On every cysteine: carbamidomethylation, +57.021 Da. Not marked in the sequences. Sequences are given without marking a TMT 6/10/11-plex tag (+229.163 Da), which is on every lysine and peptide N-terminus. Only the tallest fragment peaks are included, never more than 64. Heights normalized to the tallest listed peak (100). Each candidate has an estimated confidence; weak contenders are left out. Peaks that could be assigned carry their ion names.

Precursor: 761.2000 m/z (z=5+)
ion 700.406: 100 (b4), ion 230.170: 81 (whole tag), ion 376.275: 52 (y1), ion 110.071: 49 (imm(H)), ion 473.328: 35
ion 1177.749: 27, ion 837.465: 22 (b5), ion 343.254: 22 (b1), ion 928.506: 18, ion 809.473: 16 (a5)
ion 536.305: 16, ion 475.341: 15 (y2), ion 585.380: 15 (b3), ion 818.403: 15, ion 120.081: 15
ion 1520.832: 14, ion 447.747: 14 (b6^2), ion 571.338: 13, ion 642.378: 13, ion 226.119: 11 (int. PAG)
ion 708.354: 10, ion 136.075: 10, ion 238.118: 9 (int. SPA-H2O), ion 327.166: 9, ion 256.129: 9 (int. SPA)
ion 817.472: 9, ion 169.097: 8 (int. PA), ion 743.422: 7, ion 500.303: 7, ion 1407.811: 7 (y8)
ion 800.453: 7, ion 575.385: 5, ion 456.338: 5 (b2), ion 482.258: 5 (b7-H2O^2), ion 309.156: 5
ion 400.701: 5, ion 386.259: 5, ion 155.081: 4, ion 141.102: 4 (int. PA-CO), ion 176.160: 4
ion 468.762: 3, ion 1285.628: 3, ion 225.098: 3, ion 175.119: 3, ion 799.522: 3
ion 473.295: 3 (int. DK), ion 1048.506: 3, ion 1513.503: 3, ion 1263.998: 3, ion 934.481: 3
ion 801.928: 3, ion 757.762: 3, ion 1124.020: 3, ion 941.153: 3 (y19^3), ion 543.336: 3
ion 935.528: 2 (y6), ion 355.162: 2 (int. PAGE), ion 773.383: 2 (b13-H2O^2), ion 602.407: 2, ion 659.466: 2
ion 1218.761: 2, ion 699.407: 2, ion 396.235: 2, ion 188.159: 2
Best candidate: ILEDHGSPAGEIDDEDKDKDETETVK
ID confidence: 90%
Mods: only the fixed ones
Monoisotopic mass: 3800.9615 Da
Share of listed intensity explained: 60%
Bonds covered: 11 of 25
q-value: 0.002

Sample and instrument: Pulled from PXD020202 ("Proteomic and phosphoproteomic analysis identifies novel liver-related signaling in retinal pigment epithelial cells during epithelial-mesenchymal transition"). Species sampled: Homo sapiens. The sample: strain: hiPSC-derived retinal pigment epithelium (from IMR-90 fibroblast iPSCs); material: cells. Proteins were proteolysed with trypsin. Run on Q Exactive. The software merged each recognised isotope cluster into one peak at charge 1.